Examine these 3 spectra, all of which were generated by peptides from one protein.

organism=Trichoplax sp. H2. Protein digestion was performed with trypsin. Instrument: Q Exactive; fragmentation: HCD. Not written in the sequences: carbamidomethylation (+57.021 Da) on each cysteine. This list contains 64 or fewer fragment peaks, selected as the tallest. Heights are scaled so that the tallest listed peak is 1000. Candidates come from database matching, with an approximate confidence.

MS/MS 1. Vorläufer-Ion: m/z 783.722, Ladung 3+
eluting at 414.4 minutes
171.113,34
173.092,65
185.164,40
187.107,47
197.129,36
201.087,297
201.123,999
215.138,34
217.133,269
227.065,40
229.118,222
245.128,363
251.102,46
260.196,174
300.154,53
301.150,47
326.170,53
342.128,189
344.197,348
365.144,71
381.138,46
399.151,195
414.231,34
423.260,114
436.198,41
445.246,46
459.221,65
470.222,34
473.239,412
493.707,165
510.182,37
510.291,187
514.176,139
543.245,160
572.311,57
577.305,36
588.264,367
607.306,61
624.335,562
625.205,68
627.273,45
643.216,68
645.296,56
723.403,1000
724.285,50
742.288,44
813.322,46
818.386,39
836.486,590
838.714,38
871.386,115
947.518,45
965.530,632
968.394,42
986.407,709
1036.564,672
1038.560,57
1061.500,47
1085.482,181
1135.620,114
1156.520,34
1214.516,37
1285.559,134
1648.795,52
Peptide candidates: {"DIPFVEDGPEDVAEIVNSYIK": "near certain, 99%"}
Identified fragments: VA internal 171.11, AE-CO internal 173.09, AE internal 201.09, a2 201.12, PF-CO internal 217.13, b2 229.12, PF internal 245.13, SY internal 251.10, y2 260.20, VAE internal 300.15, VNS internal 301.15, b3 326.17, PED internal 342.13, PFV internal 344.20, NSY internal 365.14, EDGP internal 399.15, IVNS internal 414.23, y3 423.26, a4 445.25, b4 473.24, y4 510.29, b5 572.31, PFVED internal 588.26, y5-NH3 607.31, y5 624.34, y6 723.40, y7 836.49, y8-H2O 947.52, y8 965.53, y9 1036.56, b11 1214.52, y15 1648.80

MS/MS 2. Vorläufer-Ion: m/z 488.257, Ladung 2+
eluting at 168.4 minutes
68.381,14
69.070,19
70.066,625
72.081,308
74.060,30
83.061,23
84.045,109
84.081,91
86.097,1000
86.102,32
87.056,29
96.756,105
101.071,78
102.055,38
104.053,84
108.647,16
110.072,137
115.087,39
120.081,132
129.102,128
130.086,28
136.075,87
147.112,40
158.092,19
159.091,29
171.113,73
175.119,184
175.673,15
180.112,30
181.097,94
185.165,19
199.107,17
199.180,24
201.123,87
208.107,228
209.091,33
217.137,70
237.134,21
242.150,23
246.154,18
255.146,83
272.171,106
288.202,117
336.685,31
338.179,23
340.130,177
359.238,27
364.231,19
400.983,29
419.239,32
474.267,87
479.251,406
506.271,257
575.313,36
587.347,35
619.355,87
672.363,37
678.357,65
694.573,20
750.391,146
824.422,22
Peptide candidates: {"QPMLSFPR": "near certain, 99%"}
Identified fragments: Imm-P 70.07, Imm-Q-NH3 84.05, Imm-L/I 86.10, a1 101.07, Imm-M 104.05, Imm-F 120.08, y1-NH3 158.09, y1 175.12, LS internal 201.12, b2-H2O 208.11, b2-NH3 209.09, y2-NH3 255.15, y2 272.17, b3-NH3 340.13, y3 419.24, precursor-H2O²⁺ 479.25, y4 506.27, y5 619.36, y6 750.39

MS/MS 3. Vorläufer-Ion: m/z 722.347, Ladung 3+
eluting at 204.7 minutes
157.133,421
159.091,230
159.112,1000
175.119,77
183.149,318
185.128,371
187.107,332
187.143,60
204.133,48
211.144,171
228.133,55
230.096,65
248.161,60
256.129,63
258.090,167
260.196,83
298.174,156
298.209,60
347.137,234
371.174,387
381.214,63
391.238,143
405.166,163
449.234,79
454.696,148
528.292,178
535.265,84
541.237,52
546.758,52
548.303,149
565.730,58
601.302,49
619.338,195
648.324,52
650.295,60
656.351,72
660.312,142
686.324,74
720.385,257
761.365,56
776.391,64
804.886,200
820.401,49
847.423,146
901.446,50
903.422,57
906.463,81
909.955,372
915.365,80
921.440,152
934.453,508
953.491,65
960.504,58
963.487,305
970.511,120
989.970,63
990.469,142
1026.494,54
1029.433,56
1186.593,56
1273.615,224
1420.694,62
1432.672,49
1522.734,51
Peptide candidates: {"SVCPISTFSTDQSVQHMIK": "near certain, 99%"}
Identified fragments: a2 159.11, b2 187.11, y2 260.20, PIS internal 298.17, b3 347.14, CPI internal 371.17, y3 391.24, y4 528.29, y5 656.35, y17³⁺ 660.31, y13²⁺ 761.37, y14²⁺ 804.89, y16-NH3²⁺ 901.45, y16²⁺ 909.96, y8-NH3 953.49, y8 970.51, y17²⁺ 989.97, y17²⁺+i 990.47, y10 1186.59, y11 1273.62, y12 1420.69

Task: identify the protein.
AB hydrolase-1 domain-containing protein (TRIADDRAFT_64295, B3S950, Trichoplax adhaerens).

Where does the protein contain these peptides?
SVCPISTFSTDQSVQHMIK (5-23), QPMLSFPR (212-219), DIPFVEDGPEDVAEIVNSYIK (220-240).

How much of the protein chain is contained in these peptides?
The covered part amounts to 48 of 307 residues (16%).